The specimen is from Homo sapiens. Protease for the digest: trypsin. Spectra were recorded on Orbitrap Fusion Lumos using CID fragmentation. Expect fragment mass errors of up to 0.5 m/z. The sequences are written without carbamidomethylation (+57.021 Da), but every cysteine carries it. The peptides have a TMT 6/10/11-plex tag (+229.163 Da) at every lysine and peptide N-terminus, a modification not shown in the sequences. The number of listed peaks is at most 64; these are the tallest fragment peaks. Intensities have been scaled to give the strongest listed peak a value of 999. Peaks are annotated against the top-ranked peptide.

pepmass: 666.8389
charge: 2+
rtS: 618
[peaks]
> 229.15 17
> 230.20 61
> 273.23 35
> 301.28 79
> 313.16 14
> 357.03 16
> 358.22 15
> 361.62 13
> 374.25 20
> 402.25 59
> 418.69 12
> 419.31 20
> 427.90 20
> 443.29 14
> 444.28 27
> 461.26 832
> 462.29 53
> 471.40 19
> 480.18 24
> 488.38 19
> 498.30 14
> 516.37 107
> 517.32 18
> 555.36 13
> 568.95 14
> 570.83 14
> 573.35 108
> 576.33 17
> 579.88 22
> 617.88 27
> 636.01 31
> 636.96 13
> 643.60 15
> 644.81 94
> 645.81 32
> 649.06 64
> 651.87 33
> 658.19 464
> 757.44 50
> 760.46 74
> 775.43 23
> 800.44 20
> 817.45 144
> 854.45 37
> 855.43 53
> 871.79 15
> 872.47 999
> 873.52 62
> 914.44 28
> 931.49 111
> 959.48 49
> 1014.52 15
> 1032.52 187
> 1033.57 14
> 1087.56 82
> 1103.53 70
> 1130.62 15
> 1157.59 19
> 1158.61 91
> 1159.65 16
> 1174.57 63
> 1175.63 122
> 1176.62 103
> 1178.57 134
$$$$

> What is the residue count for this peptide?
11 residues long.

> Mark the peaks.
374.25 = y3; 461.26 = y4; 760.46 = y7; 817.45 = y8; 931.49 = y9; 1032.52 = y10; 301.28 = b1; 402.25 = b2; 516.37 = b3; 573.35 = b4; 757.44 = b6; 872.47 = b7; 959.48 = b8; 1087.56 = b9; 1158.61 = b10; 444.28 = y4-NH3; 800.44 = y8-NH3; 914.44 = y9-NH3; 854.45 = b7-H2O; 855.43 = b7-NH3; 273.23 = a1; 658.19 = parent-H2O 2+; 462.29 = y4 isotope; 517.32 = b3 isotope; 873.52 = b7 isotope; 1033.57 = y10 isotope; 1159.65 = b10 isotope

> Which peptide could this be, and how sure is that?
ATNGPSDSQAR [confident, 99%]

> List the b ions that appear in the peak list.
b1, b2, b3, b4, b6, b7, b8, b9 and b10.

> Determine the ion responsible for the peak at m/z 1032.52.
The annotation at m/z 1032.52 is y10, which stands for the last 10 residues (TNGPSDSQAR), charge 1+.